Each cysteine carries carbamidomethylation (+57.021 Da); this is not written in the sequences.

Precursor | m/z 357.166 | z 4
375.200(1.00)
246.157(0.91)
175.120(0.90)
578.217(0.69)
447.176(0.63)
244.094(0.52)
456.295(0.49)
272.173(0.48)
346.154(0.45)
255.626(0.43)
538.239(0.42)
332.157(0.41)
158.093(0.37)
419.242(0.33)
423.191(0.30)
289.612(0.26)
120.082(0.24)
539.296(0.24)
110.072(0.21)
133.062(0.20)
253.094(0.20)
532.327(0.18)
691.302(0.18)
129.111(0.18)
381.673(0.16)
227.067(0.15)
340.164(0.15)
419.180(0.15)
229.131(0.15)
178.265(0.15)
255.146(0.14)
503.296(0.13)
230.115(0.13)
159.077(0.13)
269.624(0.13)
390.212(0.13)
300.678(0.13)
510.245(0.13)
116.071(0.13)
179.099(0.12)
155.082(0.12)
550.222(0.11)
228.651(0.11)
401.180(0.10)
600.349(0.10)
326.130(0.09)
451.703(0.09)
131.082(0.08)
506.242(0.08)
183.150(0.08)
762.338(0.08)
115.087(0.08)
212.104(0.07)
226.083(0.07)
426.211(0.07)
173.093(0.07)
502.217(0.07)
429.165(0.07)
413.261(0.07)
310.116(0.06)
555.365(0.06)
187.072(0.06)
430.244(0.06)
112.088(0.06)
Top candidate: DHGHMLATGMEAR
Assignment confidence: 99%
Modified residues: none
Molecular formula: C57H92N20O19S2
Intensity explained: 55%
Backbone bonds with an ion: 10 of 12
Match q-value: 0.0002
Residues whose order the peaks leave open: D1-H2, T8-G9
Identified fragments: 110.072 (H immonium), 112.088 (R-NH3 immonium), 131.082 (TG-CO internal), 155.082 (AT-H2O internal), 158.093 (y1-NH3), 159.077 (TG internal), 173.093 (AT internal), 175.120 (y1), 179.099 (y3-H2O 2+), 212.104 (ATG-H2O internal), 229.131 (y2-NH3), 230.115 (ATG internal), 246.157 (y2), 253.094 (b2), 289.612 (b5 2+), 310.116 (b3), 326.130 (GHM internal), 346.154 (b6 2+), 375.200 (y3), 381.673 (b7 2+), 419.180 (a4), 423.191 (b8-H2O 2+), 429.165 (b4-H2O), 447.176 (b4), 451.703 (b9-H2O 2+), 506.242 (y4), 550.222 (a5), 578.217 (b5), 691.302 (b6), 762.338 (b7)

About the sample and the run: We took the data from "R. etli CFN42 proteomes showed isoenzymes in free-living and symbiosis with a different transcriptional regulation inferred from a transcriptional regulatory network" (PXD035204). The sample was taken from Rhizobium etli CFN 42. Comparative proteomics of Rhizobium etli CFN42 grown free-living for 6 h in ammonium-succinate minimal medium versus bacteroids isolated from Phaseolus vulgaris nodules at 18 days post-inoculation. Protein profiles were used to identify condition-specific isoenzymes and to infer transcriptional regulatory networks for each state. Recorded for this sample: strain: CFN42; material: bacteroids from root nodules; setting: symbiosis with Phaseolus vulgaris; time: 18 days post-inoculation. Protein digestion was performed with trypsin. Fragmentation was carried out by HCD, with LTQ as the instrument.